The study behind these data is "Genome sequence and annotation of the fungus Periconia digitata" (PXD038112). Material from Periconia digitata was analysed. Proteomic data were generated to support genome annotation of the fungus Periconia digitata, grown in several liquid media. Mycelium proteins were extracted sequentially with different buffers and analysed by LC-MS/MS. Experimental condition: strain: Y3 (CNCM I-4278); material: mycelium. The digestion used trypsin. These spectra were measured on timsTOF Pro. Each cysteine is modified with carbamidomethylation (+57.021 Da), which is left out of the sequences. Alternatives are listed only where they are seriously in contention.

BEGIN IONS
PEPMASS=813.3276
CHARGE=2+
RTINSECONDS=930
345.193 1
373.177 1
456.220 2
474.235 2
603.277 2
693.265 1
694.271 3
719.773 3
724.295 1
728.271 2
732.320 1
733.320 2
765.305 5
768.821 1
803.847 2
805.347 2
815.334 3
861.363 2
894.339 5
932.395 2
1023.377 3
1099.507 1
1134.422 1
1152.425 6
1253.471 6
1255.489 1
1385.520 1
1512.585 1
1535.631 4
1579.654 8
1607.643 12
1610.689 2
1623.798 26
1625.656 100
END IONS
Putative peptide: LGAMTEEEAEEECK
Match confidence: almost certain, 99%
Intensity explained: 67%
Cleavages seen: 8 of 13
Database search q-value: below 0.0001
Protein: Obg-like ATPase 1 (PDIGIT_LOCUS957, A0A9W4U200)
Observed mass: 1624.641 Da
Order not shown by the fragments: A3-M4, E10-K14
Peak labels: 456.22: b5-H2O, 474.24: b5, 603.28: b6, 694.27: y5, 719.77: y12-NH3(2+), 728.27: y12(2+), 732.32: b7, 765.31: y6, 861.36: b8, 894.34: y7, 932.40: b9, 1023.38: y8, 1134.42: y9-H2O, 1152.43: y9, 1253.47: y10, 1512.59: y13, 1625.66: parent